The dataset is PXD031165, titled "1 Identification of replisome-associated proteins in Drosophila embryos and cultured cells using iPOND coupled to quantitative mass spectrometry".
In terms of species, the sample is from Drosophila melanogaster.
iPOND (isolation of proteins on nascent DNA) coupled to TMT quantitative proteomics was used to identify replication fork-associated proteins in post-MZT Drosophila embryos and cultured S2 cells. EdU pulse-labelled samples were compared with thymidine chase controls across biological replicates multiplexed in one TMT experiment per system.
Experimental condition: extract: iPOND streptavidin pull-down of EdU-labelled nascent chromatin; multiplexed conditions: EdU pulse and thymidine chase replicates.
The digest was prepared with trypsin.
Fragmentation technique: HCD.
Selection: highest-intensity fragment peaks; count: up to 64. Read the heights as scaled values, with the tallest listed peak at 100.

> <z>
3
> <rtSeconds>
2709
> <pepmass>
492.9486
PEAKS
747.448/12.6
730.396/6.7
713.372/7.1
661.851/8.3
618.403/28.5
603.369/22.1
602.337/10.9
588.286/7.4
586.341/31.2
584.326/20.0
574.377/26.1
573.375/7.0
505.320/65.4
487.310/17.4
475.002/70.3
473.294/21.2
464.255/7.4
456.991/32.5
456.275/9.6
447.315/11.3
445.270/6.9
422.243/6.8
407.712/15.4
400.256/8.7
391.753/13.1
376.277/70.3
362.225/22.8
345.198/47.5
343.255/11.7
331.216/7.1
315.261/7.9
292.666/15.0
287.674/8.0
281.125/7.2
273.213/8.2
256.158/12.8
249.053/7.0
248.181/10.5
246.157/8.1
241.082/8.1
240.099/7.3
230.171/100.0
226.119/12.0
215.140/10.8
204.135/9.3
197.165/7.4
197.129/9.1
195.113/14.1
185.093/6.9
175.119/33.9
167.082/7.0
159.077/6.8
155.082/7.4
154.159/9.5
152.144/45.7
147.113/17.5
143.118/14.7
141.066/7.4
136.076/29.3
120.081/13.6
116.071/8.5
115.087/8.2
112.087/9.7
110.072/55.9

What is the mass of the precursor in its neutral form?
The m/z less the proton mass (1.00728), all multiplied by 3, is 1475.824 Da.

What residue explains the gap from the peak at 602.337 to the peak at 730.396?
The distance between the peaks is 128.059, which fits the residue mass of glutamine (Q), 128.059.

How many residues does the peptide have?
Residues: 8.

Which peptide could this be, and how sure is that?
DK(tmt)EQELEK(tmt)
Conf.: confident, 99%

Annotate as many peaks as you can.
230.171 → tag ion
376.277 → y1
505.320 → y2
618.403 → y3
473.294 → b2
584.326 → b3-H2O
487.310 → y2-H2O
292.666 → b3-H2O^2
747.448 → y4
602.337 → b3
713.372 → b4-NH3
730.396 → b4

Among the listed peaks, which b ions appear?
b2, b3 and b4.